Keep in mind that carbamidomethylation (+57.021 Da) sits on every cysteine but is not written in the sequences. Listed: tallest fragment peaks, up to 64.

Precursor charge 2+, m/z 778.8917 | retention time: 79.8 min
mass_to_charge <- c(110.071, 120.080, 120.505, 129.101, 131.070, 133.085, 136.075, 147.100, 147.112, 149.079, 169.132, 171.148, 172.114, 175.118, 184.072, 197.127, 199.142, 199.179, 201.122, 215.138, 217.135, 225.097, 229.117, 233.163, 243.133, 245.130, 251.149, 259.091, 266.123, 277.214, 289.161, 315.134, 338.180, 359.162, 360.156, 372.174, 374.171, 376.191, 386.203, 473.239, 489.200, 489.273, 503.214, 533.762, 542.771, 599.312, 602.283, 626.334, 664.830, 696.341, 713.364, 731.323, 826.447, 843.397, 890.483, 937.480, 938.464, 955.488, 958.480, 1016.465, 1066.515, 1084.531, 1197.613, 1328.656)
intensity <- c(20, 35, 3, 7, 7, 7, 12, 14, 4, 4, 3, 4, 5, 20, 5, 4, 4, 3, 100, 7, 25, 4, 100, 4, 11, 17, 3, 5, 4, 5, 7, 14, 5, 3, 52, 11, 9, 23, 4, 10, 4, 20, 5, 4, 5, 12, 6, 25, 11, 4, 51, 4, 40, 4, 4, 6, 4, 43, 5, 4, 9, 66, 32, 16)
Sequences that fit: {"DIMLEELSHLSNR": "firm, 99%"}
Mods: none
Chemical formula: C65H109N19O23S
Calculated mass: 1555.7664 Da
Bonds covered: 11 of 12
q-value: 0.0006
Residues whose order the peaks leave open: D1-I2
Peaks accounted for:
mz,ion
175.12,y1 +R
289.16,y2 +N
376.19,y3 +S
489.27,y4 +L
626.33,y5 +H
713.36,y6 +S
826.45,y7 +L
955.49,y8 +E
1084.53,y9 +E
542.77,y9^2
1197.61,y10 +L
599.31,y10^2
1328.66,y11 +M
664.83,y11^2
229.12,b2 +DI
360.16,b3 +M
473.24,b4 +L
602.28,b5 +E
731.32,b6 +E
359.16,y3-NH3
696.34,y6-NH3
937.48,y8-H2O
938.46,y8-NH3
1066.52,y9-H2O
533.76,y9-H2O^2
201.12,a2
215.14,LE-CO internal
217.14,IM-CO internal
225.10,SH internal
243.13,LE internal
245.13,IM internal
251.15,HL internal
259.09,EE internal
338.18,LSH internal
372.17,LEE internal
374.17,MLE internal
503.21,MLEE internal
110.07,immonium H

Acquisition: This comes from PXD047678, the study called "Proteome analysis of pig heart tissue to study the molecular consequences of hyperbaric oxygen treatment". The sample material stems from Sus scrofa domesticus. The sample: material: heart tissue (left ventricle); treatment: control (normobaric ventilation); extract: Triton X-100 soluble supernatant. Digestion enzyme: trypsin. MS instrument: Q Exactive | fragmentation: HCD.